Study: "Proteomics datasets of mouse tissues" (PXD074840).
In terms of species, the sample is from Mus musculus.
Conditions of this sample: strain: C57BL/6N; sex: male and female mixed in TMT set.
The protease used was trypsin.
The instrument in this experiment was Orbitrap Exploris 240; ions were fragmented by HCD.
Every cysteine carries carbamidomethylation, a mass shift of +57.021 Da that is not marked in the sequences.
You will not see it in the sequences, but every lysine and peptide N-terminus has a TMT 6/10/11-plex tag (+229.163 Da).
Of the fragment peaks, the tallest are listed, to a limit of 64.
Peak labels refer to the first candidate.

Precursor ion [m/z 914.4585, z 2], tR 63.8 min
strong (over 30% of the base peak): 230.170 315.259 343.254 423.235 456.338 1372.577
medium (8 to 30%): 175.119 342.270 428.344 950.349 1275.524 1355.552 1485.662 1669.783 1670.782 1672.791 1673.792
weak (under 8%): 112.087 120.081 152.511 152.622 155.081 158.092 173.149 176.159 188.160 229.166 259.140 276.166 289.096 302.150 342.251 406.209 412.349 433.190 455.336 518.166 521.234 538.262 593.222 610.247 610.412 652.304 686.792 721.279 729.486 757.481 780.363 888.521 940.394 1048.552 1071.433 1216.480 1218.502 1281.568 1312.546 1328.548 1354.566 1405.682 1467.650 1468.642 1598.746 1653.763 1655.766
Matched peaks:
| m/z | ion |
|---|---|
| 175.119 | y1+ |
| 276.166 | y2+ |
| 423.235 | y3+ |
| 538.262 | y4+ |
| 652.304 | y6+ |
| 780.363 | y7+ |
| 940.394 | y8+ |
| 1071.433 | y9+ |
| 1218.502 | y10+ |
| 1275.524 | y11+ |
| 1372.577 | y12+ |
| 686.792 | y12++ |
| 1485.662 | y13+ |
| 343.254 | b1+ |
| 456.338 | b2+ |
| 610.412 | b4+ |
| 757.481 | b5+ |
| 888.521 | b6+ |
| 1048.552 | b7+ |
| 1405.682 | b11+ |
| 158.092 | y1-NH3+ |
| 259.140 | y2-NH3+ |
| 406.209 | y3-NH3+ |
| 521.234 | y4-NH3+ |
| 1354.566 | y12-H2O+ |
| 1355.552 | y12-NH3+ |
| 1467.650 | y13-H2O+ |
| 1468.642 | y13-NH3+ |
| 315.259 | a1+ |
| 428.344 | a2+ |
| 729.486 | a5+ |
| 155.081 | int PG |
| 289.096 | int CQ |
| 302.150 | int PGF |
| 433.190 | int PGFM |
| 593.222 | int PGFMC |
| 721.279 | int PGFMCQ |
| 112.087 | imm(R-NH3) |
| 120.081 | imm(F) |
| 230.170 | cleaved tag |
Proposed sequence: IIPGFMCQGGDFTR [0.99]
Modifications: only the fixed ones
Share of listed intensity explained: 83%
Cleavages seen: 12 of 13
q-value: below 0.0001
Protein: Peptidyl-prolyl cis-trans isomerase A (Ppia, P17742)
Protein positions: 56-69
Species: Mus musculus
Neutral mass: 1826.902 Da